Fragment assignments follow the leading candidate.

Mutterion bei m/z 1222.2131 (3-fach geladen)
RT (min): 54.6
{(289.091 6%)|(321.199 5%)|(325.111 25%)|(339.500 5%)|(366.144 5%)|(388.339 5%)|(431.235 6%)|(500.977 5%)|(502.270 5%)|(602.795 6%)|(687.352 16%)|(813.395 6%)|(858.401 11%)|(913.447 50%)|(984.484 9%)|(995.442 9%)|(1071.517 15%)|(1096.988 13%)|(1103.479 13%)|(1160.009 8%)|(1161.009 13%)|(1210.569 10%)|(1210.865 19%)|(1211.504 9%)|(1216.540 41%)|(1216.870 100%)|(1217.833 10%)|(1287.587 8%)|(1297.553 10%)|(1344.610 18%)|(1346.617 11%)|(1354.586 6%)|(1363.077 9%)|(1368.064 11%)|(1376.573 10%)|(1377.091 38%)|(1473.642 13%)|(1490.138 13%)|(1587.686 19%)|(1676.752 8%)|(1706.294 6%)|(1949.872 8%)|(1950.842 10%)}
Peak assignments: 431.24 is y3 +QQR | 502.27 is y4 +A | 687.35 is y6 +GQ | 913.45 is y8 +PE | 984.48 is y9 +A | 1071.52 is y10 +S | 1287.59 is y12 +SE | 1344.61 is y13 +G | 1473.64 is y14 +E | 1587.69 is y15 +N | 858.40 is y16++ +K | 1160.01 is y22++ | 813.40 is b7 | 1346.62 is b11 | 1676.75 is b14 +NSE | 1161.01 is b20++ | 1297.55 is b23++ +GSE | 1376.57 is b25++ +SA | 1368.06 is b25-NH3++ | 1216.54 is p-NH3+++ | 1216.87 is p-NH3+++ M+1
Sequence: GPPRNYQQNYQNSESGEKNEGSESAPEGQAQQR
Match probability: 90%
Modified residues: none | Explained intensity: 63% | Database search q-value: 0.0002 | Measured neutral mass: 3663.617 Da | Residues the ladder does not order: G1-Q7, Q8-Q11, N12-E14, S15-E17, S22-E23, P26-E27, G28-Q29, Q31-R33

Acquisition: The study's record names Homo sapiens and Mus musculus. The enzyme used for digestion was trypsin. Instrument: Q Exactive.